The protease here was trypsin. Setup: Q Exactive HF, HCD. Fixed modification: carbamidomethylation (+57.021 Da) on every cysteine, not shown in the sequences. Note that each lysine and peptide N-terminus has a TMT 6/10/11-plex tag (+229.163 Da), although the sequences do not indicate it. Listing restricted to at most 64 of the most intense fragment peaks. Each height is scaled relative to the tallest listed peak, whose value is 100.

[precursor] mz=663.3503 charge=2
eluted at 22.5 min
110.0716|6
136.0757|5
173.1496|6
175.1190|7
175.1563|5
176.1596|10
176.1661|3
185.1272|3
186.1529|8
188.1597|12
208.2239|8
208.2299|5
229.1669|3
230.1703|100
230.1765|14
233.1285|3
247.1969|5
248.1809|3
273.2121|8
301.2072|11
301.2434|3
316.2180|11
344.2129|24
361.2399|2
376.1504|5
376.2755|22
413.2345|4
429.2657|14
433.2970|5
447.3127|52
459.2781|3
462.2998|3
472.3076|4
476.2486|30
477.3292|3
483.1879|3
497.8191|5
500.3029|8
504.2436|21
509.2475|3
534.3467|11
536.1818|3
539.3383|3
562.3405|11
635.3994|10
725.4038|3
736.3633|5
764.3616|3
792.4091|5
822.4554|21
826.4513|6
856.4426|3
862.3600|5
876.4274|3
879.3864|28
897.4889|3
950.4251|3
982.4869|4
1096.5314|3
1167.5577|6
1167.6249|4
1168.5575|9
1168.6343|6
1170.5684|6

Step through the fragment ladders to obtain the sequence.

The 2+ precursor at m/z 663.3503 corresponds to a neutral mass of 1324.686 Da.

Starting from water plus a proton (19.018), the y series reads from the C-terminus:
y1 376.2755: +357.2577 = K(+229.16)
y2 447.3127: +71.0372 = A
y3 562.3405: +115.0278 = D
y4 725.4038: +163.0633 = Y
y5 822.4554: +97.0516 = P
y6 982.4869: +160.0315 = C(+57.02)
Beyond the last y ion, up to the whole peptide (MH+): 343.21 = N with the terminal +229.16

b ladder from the N-terminus, baseline proton = 1.007:
b1 344.2129: +343.2056 = N with the terminal +229.16
b2 504.2436: +160.0307 = C(+57.02)
b4 764.3616: +260.1180 = possibly L/I + M(+15.99), or P + Y
b5 879.3864: +115.0248 = D
b6 950.4251: +71.0387 = A
The last b ion falls 357.26 short of MH+ minus water, which corresponds to K(+229.16)

Peptide match NCPYDAK; calc. mass 1324.685 Da.

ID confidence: very high, 99%
Matched peaks: {"376.2755": "y1 +K", "447.3127": "y2 +A", "562.3405": "y3 +D", "725.4038": "y4 +Y", "822.4554": "y5 +P", "982.4869": "y6 +C", "344.2129": "b1 +N", "504.2436": "b2 +C", "764.3616": "b4 +PY", "879.3864": "b5 +D", "950.4251": "b6 +A", "862.3600": "b5-NH3", "316.2180": "a1", "476.2486": "a2", "736.3633": "a4", "376.1504": "int PYD", "536.1818": "int CPYD", "136.0757": "Imm-Y", "230.1703": "tag ion"}